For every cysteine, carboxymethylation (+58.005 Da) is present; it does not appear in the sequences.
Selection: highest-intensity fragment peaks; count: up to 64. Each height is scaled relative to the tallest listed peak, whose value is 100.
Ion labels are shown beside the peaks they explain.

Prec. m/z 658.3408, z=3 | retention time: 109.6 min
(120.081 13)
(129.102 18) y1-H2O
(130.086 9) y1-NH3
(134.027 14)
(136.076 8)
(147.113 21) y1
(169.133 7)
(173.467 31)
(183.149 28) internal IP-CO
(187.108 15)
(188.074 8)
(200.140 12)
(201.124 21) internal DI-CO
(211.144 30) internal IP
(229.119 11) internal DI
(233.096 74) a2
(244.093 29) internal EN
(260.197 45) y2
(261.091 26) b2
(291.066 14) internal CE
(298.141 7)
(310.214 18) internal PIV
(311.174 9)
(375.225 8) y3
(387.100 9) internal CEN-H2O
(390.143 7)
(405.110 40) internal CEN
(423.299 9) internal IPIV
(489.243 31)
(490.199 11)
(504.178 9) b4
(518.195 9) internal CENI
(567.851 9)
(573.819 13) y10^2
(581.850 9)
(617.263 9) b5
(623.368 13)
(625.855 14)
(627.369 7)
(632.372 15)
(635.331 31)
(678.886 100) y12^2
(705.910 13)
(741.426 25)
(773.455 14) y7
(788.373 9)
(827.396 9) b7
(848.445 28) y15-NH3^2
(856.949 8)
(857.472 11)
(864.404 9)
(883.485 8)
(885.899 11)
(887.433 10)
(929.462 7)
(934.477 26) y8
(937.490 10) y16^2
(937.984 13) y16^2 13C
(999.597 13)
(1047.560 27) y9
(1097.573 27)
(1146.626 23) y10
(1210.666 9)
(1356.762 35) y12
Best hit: VCENIPIVLCGNKVDIK
Assignment confidence: 99%
Chemical formula: C85H145N21O28S2
Mass error: -0.2 ppm
Explained intensity: 63%
From protein: GTP-binding nuclear protein Ran (RAN, P62826)
Taxon: Homo sapiens

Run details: The sample under study is from Homo sapiens. Peptides were generated by digestion with trypsin. Instrument: Orbitrap Fusion.